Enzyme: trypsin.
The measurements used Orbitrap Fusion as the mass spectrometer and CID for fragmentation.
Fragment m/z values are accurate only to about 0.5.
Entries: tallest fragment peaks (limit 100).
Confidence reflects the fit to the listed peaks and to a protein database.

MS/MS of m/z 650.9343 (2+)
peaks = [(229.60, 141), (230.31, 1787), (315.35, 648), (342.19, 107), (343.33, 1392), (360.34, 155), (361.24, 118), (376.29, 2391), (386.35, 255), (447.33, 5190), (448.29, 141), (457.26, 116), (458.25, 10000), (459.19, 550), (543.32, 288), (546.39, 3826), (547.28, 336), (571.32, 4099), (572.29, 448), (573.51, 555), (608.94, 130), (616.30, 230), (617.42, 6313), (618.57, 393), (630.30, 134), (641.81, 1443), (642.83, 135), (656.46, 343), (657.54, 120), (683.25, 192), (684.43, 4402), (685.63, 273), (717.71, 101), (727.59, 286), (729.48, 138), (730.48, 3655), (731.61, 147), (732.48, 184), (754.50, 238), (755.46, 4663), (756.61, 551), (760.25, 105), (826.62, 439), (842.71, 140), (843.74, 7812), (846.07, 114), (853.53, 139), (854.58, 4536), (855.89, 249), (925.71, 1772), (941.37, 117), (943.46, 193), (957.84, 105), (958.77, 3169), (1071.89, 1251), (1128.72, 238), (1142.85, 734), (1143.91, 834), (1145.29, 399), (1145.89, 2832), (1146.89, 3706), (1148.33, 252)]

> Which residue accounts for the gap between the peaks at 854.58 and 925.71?
Observed difference: 71.13. Matching residue: alanine (A). Residue mass: 71.04.

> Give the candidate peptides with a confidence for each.
[TMT6plex]-LDLLAVAK[TMT6plex] (0.99)

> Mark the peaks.
  376.29 y1
  447.33 y2
  546.39 y3
  617.42 y4
  730.48 y5
  843.74 y6
  958.77 y7
  343.33 b1
  458.25 b2
  571.32 b3
  684.43 b4
  755.46 b5
  854.58 b6
  925.71 b7
  315.35 a1
  543.32 a3
  656.46 a4
  727.59 a5
  641.81 precursor-H2O++
  448.29 y2 M+1
  459.19 b2 M+1
  547.28 y3 M+1
  572.29 b3 M+1
  618.57 y4 M+1
  731.61 y5 M+1
  756.61 b5 M+1